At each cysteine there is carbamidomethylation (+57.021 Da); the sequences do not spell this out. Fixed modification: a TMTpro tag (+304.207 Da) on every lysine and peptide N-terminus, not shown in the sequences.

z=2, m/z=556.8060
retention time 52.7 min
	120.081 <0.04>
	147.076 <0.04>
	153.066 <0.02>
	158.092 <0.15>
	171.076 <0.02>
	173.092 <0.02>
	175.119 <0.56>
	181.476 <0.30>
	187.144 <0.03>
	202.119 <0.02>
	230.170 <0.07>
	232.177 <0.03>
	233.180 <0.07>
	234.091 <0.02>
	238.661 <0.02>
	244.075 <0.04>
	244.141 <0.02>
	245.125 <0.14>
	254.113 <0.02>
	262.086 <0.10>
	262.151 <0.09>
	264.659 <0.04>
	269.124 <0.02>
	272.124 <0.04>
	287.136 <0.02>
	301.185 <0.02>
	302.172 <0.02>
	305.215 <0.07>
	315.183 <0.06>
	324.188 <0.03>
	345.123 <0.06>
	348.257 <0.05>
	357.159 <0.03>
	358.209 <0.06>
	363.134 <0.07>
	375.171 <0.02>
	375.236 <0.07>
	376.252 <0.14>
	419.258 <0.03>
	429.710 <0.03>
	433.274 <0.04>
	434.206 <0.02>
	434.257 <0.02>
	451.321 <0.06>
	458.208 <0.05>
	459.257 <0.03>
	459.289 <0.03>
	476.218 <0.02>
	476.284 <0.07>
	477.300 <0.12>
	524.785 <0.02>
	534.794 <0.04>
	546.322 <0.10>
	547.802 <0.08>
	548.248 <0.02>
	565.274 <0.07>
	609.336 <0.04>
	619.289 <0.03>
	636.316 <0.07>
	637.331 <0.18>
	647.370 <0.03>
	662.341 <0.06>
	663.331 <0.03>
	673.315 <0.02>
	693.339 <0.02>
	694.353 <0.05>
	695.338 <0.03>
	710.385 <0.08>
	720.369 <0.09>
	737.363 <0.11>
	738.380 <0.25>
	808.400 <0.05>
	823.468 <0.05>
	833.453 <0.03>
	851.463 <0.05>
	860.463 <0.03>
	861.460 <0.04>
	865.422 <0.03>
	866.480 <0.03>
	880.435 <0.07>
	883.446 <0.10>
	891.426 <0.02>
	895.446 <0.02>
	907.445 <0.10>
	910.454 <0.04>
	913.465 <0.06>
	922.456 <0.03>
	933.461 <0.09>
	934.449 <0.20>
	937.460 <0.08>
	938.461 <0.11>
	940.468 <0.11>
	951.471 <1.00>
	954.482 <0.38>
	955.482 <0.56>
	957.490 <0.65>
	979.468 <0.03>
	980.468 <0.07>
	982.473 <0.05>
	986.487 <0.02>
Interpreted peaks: 175.119: y1, 262.151: y2, 375.236: y3, 476.284: y4, 636.316: y5, 737.363: y6, 376.252: b1, 477.300: b2, 637.331: b3, 738.380: b4, 851.463: b5, 158.092: y1-NH3, 244.141: y2-H2O, 245.125: y2-NH3, 358.209: y3-NH3, 459.257: y4-NH3, 619.289: y5-NH3, 459.289: b2-H2O, 720.369: b4-H2O, 833.453: b5-H2O, 348.257: a1, 609.336: a3, 710.385: a4, 823.468: a5, 547.802: precursor-H2O^2, 302.172: TLS internal, 345.123: TCT-H2O internal, 357.159: CTL-H2O internal, 363.134: TCT internal, 375.171: CTL internal, 476.218: TCTL internal, 305.215: intact tag
Shortlist:
1) ATCTLSR (99%)
Chemical formula: C39[13C]7H82N12[15N]2O15S
Calculated monoisotopic mass: 1111.5980 Da
Backbone bonds with an ion: 6 of 6
Measured neutral mass: 1111.597 Da

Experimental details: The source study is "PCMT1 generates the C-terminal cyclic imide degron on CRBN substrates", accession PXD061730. The study covers Homo sapiens and Mus musculus. Sample details: run type: fraction series; material: hippocampus; tmt channels: wild type and Crbn knockout mice (4 each); fraction: 4. The digestion used trypsin. Which instrument and fragmentation? Orbitrap Eclipse and HCD.